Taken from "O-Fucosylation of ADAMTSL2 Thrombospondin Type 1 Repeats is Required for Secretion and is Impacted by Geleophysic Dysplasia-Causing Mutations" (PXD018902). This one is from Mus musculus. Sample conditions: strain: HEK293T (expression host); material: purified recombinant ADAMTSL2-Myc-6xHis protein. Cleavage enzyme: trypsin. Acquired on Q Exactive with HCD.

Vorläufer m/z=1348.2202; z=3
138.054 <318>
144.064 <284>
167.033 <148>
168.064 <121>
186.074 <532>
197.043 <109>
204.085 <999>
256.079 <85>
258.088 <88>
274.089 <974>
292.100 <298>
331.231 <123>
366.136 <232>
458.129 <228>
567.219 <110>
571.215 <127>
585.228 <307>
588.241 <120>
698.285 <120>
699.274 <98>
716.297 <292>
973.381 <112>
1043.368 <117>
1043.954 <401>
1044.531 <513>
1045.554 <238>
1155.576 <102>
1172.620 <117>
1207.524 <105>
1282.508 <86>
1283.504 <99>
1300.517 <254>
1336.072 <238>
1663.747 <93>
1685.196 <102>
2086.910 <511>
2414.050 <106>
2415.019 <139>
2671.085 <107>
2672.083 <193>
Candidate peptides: unknown
Neutral mass: 4041.639 Da